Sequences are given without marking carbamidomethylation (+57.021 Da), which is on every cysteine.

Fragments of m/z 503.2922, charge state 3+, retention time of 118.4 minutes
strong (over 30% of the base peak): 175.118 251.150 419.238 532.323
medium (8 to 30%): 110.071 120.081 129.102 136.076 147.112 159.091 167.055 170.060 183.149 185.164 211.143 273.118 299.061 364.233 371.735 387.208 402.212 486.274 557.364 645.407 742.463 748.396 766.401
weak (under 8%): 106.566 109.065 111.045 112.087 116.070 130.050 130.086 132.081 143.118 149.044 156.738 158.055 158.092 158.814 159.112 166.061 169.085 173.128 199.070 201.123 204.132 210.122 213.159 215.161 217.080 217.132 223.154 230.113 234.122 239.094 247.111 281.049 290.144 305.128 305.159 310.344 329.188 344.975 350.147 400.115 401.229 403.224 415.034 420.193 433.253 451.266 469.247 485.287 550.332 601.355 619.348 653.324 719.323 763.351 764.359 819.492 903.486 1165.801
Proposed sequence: IHISVSEPIIPFR - very strong
Elemental formula: C71H114N18O18 | Precursor error: -0.7 ppm | Bond coverage: 9 of 12 | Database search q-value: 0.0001 | Observed mass: 1506.855 Da | Order taken from the database: I1-H2, S6-E7, P11-F12
Assigned peaks:
110.071: immonium H
112.087: immonium R-NH3
120.081: immonium F
158.092: y1-NH3
173.128: IS-CO internal
175.118: y1
183.149: PI-CO internal
199.070: SE-H2O internal
201.123: IS internal
210.122: y3(2+)
211.143: PI internal
217.080: SE internal
217.132: b4-H2O(2+)
223.154: a2
251.150: b2
305.159: y2-NH3
364.233: b3
371.735: y6(2+)
401.229: y3-H2O
402.212: y3-NH3
419.238: y3
433.253: b4-H2O
451.266: b4
532.323: y4
550.332: b5
619.348: b6-H2O
645.407: y5
742.463: y6
748.396: b7-H2O
766.401: b7

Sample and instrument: Derived from Mus musculus. Experimental condition: material: whole brain; genotype: microglia-specific Grb2 knockout (Cx3cr1-Cre Grb2 fl/fl); health: hydrocephalus. Digest: trypsin. The instrument was Q Exactive Plus, and the fragmentation method was HCD.